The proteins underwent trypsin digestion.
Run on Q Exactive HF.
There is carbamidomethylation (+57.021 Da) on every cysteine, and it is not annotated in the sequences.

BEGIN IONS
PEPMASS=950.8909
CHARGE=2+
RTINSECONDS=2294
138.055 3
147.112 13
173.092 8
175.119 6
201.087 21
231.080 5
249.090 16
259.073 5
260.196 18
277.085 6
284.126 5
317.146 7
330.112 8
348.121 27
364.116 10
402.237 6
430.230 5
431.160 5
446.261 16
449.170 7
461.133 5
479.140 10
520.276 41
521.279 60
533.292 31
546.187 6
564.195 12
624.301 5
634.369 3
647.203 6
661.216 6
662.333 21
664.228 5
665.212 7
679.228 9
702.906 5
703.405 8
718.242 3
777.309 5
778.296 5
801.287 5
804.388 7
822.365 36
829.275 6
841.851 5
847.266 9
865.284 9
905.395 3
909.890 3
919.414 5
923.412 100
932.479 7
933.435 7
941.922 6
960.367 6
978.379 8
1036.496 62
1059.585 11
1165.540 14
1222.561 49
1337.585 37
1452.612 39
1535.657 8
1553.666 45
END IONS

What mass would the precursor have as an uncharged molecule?
1899.767 Da. Working: subtract the proton mass 1.00728 from the m/z, then multiply by 2.

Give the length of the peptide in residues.
The peptide is 17 residues long.

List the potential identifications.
{"AEM(+15.99)TDDGEITCESGELK": "99%"}

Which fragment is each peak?
923.41 → y8
1036.50 → y9
1222.56 → y11
1553.67 → y14
1452.61 → y13
1337.59 → y12
822.37 → y7
533.29 → y5
348.12 → b3
201.09 → b2
662.33 → y6
260.20 → y2
446.26 → y4
249.09 → internal M(+15.99)T
1165.54 → y10
147.11 → y1
564.20 → b5
364.12 → internal M(+15.99)TD
479.14 → internal M(+15.99)TDD
865.28 → b8
679.23 → b6
173.09 → a2
330.11 → b3-H2O
1535.66 → y14-H2O
978.38 → b9
449.17 → b4
661.22 → b6-H2O
960.37 → b9-H2O
277.09 → internal EM(+15.99)
546.19 → b5-H2O
431.16 → b4-H2O
841.85 → y15-H2O++
284.13 → b3-CH4SO
231.08 → internal M(+15.99)T-H2O
801.29 → b8-CH4SO
259.07 → internal EM(+15.99)-H2O
905.40 → y8-H2O

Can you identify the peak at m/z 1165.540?
m/z 1165.540 corresponds to y10, i.e. the last 10 residues (EITCESGELK), charge 1+.

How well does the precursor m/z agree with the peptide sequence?
Calculated m/z 950.8930 implies an error of -2.2 ppm.